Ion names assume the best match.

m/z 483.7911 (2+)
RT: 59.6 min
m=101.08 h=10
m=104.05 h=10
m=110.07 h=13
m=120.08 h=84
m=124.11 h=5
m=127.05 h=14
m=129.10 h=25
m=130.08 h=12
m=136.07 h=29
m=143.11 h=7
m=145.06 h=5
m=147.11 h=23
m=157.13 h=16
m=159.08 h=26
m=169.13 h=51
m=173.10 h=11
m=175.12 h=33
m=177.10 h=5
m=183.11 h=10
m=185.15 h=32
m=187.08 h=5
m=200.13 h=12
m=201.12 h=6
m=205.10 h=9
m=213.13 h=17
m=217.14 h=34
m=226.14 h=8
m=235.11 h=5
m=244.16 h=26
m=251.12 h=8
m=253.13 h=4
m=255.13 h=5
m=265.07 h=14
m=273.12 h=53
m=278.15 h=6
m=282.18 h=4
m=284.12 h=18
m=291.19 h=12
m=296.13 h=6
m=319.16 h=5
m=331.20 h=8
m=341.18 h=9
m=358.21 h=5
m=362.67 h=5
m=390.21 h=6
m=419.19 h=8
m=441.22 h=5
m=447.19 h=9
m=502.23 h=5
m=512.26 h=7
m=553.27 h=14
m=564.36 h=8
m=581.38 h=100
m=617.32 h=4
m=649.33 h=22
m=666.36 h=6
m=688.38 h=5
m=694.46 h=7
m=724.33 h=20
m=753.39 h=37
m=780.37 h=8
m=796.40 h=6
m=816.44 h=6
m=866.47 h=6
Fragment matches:
m/z 159.08: b2
m/z 175.12: y1
m/z 273.12: b3
m/z 291.19: y5^2
m/z 564.36: y5-NH3
m/z 581.38: y5
m/z 694.46: y6
Sequence: TGNIPPLVR
Chance of being right: 0.98
Competing matches: nothing close
Formula: C43H75N13O12
Monoisotopic mass: 965.5658 Da
Matched intensity: 24%
Backbone bonds with an ion: 4 of 8
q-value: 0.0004
Protein match: Exportin-2 (CSE1L, A0A8V0ZVB3)
Protein positions: 715-723
Precursor neutral mass: 965.568 Da
Residues the ladder does not order: T1-G2, P5-V8

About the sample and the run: Species of origin: Gallus gallus. Cleaved with trypsin. These spectra were measured on Q Exactive.